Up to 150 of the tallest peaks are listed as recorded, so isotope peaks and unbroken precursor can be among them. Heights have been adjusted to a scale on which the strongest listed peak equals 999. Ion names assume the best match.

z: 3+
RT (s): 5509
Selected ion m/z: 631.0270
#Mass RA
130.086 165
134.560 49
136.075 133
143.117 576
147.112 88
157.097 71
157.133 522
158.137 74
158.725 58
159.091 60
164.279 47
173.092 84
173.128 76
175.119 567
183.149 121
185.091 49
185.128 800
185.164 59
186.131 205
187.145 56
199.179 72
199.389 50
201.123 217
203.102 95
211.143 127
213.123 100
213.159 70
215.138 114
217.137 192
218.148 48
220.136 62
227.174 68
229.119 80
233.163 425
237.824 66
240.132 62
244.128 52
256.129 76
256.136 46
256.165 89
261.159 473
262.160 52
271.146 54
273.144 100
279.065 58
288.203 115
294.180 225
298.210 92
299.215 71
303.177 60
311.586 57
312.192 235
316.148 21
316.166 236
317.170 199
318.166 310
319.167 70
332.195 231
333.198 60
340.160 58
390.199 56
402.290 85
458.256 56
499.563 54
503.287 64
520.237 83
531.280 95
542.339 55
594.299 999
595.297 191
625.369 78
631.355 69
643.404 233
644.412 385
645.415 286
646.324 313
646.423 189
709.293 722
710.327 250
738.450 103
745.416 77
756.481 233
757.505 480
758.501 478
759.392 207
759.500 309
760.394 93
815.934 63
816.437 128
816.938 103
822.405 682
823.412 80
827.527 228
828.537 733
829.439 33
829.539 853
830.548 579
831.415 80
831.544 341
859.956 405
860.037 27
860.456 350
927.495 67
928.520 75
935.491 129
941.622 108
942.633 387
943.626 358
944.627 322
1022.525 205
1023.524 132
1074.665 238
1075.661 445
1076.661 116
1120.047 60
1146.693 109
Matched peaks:
y1: 175.119
y2: 303.177
y5: 594.299
y7: 822.405
y8: 935.491
y9: 1022.525
b2: 261.159
b3: 332.195
b7-H2O: 738.450
a2: 233.163
internal PLT-H2O: 294.180
internal LAL: 298.210
internal PLT: 312.192
b2 isotope: 262.160
b3 isotope: 333.198
y5 isotope: 595.297
y7 isotope: 823.412
y9 isotope: 1023.524
Peptide call: FLALPLTISILDGSFQR
Chance of being right: 0.99
Mods: none
Chemical formula: C89H143N21O24
Calculated mass: 1890.0615 Da
Precursor error: -1.2 ppm
Share of listed intensity explained: 22%
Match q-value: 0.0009
From protein: Uncharacterized protein (PTTT1_LOCUS44620, A0A8J9X8T6)
Observed mass: 1890.059 Da

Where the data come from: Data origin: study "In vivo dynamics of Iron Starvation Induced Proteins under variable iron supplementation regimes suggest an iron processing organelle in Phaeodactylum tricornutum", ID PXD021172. In terms of species, the sample is from Phaeodactylum tricornutum. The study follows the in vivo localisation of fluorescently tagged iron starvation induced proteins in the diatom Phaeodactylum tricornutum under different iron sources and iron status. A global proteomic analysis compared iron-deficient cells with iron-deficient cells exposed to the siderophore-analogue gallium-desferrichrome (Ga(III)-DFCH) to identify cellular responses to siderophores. Experimental condition: material: cells. Proteins were cut into peptides with trypsin. The instrument used was Q Exactive Plus.